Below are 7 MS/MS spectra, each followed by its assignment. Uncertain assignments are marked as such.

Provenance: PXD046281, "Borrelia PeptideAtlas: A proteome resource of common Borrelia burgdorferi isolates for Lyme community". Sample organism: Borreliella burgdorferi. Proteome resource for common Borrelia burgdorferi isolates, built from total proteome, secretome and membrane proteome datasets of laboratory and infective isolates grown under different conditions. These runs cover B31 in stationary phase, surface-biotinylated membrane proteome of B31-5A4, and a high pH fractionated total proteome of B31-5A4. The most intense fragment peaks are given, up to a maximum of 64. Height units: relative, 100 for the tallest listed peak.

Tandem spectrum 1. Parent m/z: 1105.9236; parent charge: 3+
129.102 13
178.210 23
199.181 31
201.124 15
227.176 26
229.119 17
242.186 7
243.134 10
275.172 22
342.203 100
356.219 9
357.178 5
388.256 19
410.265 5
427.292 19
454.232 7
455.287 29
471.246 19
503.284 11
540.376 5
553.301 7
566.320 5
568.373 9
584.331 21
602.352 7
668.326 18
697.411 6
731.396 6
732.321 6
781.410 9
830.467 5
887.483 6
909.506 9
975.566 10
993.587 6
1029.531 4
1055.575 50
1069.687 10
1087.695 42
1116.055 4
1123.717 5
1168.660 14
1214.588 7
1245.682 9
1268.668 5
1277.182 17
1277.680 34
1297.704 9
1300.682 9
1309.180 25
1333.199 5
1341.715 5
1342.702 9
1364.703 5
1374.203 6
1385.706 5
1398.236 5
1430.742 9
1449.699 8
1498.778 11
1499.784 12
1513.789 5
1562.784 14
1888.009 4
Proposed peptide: LIDILEPTSALM[Oxidation]DSLM[Oxidation]KLELPAGVEVDIKQ isolated at M+2
Reliability: very high, 99%
Calculated mass: 3312.7448 Da
Peak identities:
199.181	a2
201.124	int. SL
227.176	b2
229.119	int. ID
242.186	int. KL
243.134	int. LE
275.172	y2
342.203	b3
356.219	int. ILE
357.178	int. PTSA
388.256	y3
427.292	a4
454.232	int. PAGVE
455.287	b4
471.246	int. DILE
503.284	y4
540.376	a5
553.301	int. PAGVEV
568.373	b5
602.352	y5
697.411	b6
731.396	y6
830.467	y7
887.483	y8
1055.575	y10
1168.660	y11
1277.182	y24-CH4SO++
1277.680	y24-CH4SO++ isotope
1297.704	y12
1309.180	y24++
1364.703	y25-H2O++

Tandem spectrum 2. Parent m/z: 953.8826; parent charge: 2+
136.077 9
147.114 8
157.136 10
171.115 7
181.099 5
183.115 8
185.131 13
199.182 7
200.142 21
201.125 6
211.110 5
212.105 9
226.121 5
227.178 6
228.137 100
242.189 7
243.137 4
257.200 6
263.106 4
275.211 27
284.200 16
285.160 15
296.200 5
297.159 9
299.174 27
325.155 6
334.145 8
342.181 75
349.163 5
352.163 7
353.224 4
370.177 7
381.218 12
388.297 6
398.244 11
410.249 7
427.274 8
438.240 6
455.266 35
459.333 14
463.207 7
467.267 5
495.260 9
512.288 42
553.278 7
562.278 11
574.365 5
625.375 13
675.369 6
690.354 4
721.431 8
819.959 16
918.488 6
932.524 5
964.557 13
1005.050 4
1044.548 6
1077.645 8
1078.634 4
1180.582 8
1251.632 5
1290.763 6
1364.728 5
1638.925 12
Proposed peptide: no reliable match

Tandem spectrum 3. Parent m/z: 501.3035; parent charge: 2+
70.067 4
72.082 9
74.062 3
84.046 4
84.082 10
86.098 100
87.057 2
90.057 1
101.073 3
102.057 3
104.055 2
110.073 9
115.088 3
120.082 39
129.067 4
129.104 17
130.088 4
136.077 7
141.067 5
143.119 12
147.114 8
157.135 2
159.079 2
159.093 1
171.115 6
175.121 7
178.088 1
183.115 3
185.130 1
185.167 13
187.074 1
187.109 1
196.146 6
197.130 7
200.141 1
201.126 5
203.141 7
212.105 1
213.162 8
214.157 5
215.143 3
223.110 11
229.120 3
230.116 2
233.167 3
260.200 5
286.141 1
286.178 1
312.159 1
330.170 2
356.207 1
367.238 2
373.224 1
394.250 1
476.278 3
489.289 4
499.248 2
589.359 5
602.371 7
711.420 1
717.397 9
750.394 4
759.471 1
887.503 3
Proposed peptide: [Acetyl]-KLEVTEIK
Reliability: very high, 98%
Calculated mass: 1000.5805 Da
Peak identities:
72.082	imm V
74.062	imm T
84.046	imm E-H2O
84.082	imm K-NH3
86.098	imm L/I
102.057	imm E
129.104	y1-H2O
130.088	y1-NH3
143.119	a1
147.114	y1
171.115	b1
260.200	y2
286.178	y5-H2O++
312.159	int. EVT-H2O
330.170	int. EVT
589.359	y5

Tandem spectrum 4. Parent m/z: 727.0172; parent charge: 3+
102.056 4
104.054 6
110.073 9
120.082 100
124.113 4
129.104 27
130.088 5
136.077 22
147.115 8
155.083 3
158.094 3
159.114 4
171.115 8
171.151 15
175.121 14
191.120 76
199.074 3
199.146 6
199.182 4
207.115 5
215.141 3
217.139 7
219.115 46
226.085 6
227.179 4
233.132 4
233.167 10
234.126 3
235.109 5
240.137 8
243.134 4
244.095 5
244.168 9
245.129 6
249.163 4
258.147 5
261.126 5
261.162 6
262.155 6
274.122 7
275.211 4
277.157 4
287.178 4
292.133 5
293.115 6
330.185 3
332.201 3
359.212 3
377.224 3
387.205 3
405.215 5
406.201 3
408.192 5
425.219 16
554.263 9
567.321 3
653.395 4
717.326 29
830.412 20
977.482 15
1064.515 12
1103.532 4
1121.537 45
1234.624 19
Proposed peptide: no reliable match

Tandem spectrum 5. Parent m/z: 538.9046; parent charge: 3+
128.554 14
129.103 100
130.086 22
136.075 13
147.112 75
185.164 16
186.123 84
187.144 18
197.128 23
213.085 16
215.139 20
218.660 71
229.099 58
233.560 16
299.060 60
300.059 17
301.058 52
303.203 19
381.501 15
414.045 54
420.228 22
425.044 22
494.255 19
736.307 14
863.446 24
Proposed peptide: unassigned

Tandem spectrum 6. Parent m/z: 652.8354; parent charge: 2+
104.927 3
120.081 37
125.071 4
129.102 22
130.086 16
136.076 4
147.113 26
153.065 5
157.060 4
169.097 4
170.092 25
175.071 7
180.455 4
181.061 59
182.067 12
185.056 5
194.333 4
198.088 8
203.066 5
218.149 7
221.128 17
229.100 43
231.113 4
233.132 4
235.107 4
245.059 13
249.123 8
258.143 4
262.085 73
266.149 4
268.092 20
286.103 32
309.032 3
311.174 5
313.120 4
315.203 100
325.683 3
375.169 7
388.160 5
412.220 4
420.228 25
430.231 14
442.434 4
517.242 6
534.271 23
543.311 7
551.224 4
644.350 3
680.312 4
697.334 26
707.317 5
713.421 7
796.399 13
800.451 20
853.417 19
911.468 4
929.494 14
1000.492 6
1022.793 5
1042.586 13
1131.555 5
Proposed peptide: NM[Oxidation]IESGIIDPAK isolated at M+1
Reliability: very high, 99%
Calculated mass: 1302.6490 Da
Peak identities:
129.102	y1-H2O
130.086	y1-NH3
147.113	y1
198.088	b2-CH4SO
218.149	y2
245.059	b2-NH3
258.143	int. SGI
262.085	b2
311.174	b3-CH4SO
315.203	y3
375.169	b3
412.220	y4-H2O
430.231	y4
543.311	y5
713.421	y7
800.451	y8
929.494	y9
1042.586	y10

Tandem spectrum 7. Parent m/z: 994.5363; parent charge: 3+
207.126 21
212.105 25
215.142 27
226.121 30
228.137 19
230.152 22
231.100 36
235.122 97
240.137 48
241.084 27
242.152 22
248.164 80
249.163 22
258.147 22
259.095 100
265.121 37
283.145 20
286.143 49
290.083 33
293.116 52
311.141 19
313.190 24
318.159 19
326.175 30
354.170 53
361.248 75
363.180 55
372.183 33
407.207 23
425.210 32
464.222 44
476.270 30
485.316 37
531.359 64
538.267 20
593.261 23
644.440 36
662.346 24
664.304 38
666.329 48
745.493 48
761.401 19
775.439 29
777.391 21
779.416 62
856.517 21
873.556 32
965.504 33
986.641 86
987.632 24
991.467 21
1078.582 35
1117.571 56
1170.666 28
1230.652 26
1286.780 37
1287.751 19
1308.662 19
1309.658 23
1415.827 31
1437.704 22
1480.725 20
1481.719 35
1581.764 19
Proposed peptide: TTTPHQIWITEEKESNVLQTLGILTK isolated at M+1
Reliability: high, 85%
Calculated mass: 2979.5917 Da
Peak identities:
230.152	y2-H2O
248.164	y2
249.163	y2 isotope
286.143	b3-H2O
361.248	y3
363.180	int. PHQ
476.270	int. PHQI
485.316	y9-NH3++
531.359	y5
538.267	b5
644.440	y6
662.346	int. PHQIW
666.329	b6
745.493	y7
761.401	b7-H2O
775.439	int. PHQIWI
779.416	b7
856.517	y8-NH3
873.556	y8
965.504	b8
986.641	y9
987.632	y9 isotope
1078.582	b9
1286.780	y12
1308.662	b11
1309.658	b11 isotope
1415.827	y13
1437.704	b12